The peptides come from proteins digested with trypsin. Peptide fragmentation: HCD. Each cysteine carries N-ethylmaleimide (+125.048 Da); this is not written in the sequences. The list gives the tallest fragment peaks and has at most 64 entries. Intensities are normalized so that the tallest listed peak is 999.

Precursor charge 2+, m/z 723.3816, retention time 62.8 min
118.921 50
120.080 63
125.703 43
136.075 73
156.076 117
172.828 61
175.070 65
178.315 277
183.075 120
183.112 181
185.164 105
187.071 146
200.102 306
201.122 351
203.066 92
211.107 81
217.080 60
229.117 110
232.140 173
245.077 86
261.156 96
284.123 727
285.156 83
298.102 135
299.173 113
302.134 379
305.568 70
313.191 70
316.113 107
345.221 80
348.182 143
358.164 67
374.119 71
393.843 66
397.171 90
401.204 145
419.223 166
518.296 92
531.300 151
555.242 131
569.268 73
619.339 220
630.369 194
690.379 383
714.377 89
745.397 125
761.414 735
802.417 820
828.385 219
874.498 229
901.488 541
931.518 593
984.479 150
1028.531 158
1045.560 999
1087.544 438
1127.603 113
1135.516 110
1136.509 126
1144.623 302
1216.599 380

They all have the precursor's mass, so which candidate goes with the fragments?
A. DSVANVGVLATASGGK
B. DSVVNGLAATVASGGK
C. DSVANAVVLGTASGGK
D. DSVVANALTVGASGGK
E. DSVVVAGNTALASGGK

Select B (DSVVNGLAATVASGGK).

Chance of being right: 0.99
Assignments: a2+ (175.07) | internal-TV-H2O (183.11) | internal-TV (201.12) | b2+ (203.07) | y3+ (261.16) | b3-H2O+ (284.12) | internal-NGL (285.16) | b3+ (302.13) | y4+ (348.18) | b4+ (401.20) | y5+ (419.22) | y6+ (518.30) | b6-NH3+ (555.24) | y7+ (619.34) | y8+ (690.38) | precursor-H2O++ (714.38) | y9+ (761.41) | y10+ (874.50) | y11+ (931.52) | y12-NH3+ (1028.53) | y12+ (1045.56) | y13-NH3+ (1127.60) | y13+ (1144.62)